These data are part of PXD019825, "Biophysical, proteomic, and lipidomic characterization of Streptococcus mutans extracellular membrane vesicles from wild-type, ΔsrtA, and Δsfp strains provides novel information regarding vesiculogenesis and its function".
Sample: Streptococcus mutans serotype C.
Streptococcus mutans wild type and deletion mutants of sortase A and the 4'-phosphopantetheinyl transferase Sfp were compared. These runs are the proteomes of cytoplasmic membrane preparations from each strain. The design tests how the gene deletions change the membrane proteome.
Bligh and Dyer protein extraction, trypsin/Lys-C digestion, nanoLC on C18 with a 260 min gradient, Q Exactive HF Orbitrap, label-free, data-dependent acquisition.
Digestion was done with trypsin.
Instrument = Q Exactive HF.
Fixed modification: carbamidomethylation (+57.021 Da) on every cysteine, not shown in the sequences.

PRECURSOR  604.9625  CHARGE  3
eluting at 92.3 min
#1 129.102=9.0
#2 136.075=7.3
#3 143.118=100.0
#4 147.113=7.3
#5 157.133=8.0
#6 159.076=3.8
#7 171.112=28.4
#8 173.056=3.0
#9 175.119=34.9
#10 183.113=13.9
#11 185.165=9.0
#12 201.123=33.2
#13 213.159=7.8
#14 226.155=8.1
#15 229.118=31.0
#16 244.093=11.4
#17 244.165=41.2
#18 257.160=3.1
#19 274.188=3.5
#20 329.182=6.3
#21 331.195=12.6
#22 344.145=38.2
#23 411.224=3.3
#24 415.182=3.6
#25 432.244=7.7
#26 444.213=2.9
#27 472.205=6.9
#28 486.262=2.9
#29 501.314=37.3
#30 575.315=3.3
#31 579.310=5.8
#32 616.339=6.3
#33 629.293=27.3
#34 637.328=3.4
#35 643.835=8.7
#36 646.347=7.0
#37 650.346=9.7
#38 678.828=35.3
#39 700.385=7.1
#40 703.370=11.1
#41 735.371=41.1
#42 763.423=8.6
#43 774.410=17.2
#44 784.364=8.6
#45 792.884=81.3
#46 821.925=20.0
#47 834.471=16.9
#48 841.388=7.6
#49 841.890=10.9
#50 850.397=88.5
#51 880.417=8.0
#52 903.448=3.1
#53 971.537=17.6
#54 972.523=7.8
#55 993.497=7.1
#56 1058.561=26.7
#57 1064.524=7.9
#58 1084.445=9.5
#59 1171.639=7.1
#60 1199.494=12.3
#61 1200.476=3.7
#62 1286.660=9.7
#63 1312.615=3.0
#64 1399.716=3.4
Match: IDDLVANFEASDNIVR + a sodium ion in place of a proton (+21.982 Da) (site open)
Probability correct: 0.90
From protein: D-3-phosphoglycerate dehydrogenase (IGS65_000500, A0AAX1K2S6) | Residues: 370-385 | Measured neutral mass: 1811.866 Da
Matched peaks:
m/z 143.12: VA-CO internal
m/z 850.40: y15^2
m/z 792.88: y14^2
m/z 735.37: y13^2
m/z 344.15: b3
m/z 501.31: y4
m/z 678.83: y12^2
m/z 175.12: y1
m/z 201.12: a2
m/z 229.12: b2
m/z 171.11: VA internal
m/z 629.29: y11^2
m/z 774.41: y7
m/z 703.37: y6
m/z 841.89: y15-NH3^2
m/z 185.17: LV-CO internal
m/z 784.36: y14-NH3^2
m/z 213.16: LV internal
m/z 841.39: y15-H2O^2
m/z 616.34: y5
m/z 159.08: AS internal
m/z 274.19: y2
m/z 257.16: y2-NH3